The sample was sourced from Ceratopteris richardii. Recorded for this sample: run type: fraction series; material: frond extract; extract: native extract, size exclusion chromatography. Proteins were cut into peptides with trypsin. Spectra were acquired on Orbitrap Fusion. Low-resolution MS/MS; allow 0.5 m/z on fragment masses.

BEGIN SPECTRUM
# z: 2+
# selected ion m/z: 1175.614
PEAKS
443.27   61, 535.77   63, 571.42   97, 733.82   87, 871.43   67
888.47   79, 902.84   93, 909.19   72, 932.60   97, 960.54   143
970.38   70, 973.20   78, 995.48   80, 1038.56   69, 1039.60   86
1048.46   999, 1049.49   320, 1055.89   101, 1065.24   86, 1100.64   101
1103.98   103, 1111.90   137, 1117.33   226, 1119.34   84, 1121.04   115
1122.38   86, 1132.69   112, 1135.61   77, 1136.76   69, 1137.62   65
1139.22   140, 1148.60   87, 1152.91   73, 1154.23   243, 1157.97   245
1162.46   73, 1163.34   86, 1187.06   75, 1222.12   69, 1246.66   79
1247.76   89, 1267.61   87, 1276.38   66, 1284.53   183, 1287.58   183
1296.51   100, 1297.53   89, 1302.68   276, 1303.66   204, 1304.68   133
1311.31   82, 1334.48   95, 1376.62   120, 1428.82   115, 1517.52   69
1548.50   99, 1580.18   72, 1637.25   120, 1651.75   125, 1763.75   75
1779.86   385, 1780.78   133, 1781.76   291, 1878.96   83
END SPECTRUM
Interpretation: AGQSQVPFNFLLPYSTPGITGR (prob. 60%)
Neutral mass: 2349.213 Da
Fragment annotation:
1048.46 → y10
1779.86 → y16
1878.96 → y17
1111.90 → y20^2+
571.42 → b6
1302.68 → b12
1038.56 → y19-18^2+
1284.53 → b12-18
1049.49 → y10 M+1
1303.66 → b12 M+1
1780.78 → y16 M+1